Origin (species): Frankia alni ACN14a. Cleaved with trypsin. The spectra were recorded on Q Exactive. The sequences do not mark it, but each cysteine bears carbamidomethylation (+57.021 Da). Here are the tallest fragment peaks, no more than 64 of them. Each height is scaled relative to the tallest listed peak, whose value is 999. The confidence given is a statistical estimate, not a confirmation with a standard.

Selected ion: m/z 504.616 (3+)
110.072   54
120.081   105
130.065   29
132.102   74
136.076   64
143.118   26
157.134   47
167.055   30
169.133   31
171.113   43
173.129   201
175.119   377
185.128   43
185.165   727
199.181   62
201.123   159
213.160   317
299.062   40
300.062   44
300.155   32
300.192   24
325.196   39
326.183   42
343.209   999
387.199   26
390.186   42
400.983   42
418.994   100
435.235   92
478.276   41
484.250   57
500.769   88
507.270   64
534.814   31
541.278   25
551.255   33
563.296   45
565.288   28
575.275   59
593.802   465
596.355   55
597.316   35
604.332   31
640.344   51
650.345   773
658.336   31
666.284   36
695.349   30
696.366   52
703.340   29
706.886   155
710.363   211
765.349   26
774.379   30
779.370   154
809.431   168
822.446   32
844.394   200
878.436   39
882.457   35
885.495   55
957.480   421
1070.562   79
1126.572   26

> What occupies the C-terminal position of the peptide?
R (arginine).

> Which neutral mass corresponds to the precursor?
1510.826 Da [(m/z − 1.00728) × 3].

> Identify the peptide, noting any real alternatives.
1. VLIGETWVRDPAR: 0.99

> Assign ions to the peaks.
internal IG-CO: 143.118
internal IG: 171.113
y1: 175.119
a2: 185.165
b2: 213.160
internal IGE: 300.155
y3-H2O: 325.196
y3-NH3: 326.183
y3: 343.209
y8++: 500.769
y9++: 565.288
y10++: 593.802
y5-NH3: 597.316
y11++: 650.345
y12++: 706.886
y7-NH3: 882.457
Further peaks fit a co-eluting peptide: SLVFQPYR/2 at m/z 505.28, with b2 201.123, b3 300.192, y3 435.235, y4 563.296, y5 710.363, y6 809.431